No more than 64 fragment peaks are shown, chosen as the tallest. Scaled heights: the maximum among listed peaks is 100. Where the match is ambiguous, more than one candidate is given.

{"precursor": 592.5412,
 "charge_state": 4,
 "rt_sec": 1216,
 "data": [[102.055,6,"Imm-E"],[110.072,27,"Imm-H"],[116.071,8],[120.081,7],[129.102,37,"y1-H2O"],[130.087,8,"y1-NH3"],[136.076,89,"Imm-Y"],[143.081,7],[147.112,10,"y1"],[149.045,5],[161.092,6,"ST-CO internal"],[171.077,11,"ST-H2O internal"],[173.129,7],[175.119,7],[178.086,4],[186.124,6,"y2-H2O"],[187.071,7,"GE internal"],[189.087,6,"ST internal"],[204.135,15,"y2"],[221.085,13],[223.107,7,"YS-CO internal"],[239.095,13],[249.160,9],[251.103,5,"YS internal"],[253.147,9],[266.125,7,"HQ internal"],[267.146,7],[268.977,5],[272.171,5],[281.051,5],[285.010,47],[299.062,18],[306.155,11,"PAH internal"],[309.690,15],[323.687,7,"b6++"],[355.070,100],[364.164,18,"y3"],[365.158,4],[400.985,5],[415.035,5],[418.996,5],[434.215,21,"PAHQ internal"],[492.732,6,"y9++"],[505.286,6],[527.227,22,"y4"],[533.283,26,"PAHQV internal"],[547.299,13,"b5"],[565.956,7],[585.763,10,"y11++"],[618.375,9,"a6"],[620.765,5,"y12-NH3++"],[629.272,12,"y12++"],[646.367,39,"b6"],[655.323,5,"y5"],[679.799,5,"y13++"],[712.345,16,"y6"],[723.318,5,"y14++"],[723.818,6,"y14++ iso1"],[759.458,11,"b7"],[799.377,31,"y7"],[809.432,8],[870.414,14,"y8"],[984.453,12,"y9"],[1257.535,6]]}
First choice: IPAHQVLYSTSGENASGKYC(cam)GK
Chance of being right: 99%
Alternatives: -
Chemical formula: C102H159N29O34S
Error: +1.3 ppm
Bonds covered: 16 of 21
Species: Homo sapiens
Observed mass: 2366.136 Da
Order not shown by the fragments: I1-Q5, G12-E13

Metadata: Sample source (organism): Homo sapiens. Proteome study of primary human endothelial cells and fibroblasts activated with interleukin 1-beta, fractionated into secreted, cytoplasmic and nuclear proteins to define cell type-specific inflammatory signatures. This dataset holds the cytoplasmic fraction of stimulated dermal fibroblasts only. The protease used was trypsin. Fragmentation: HCD.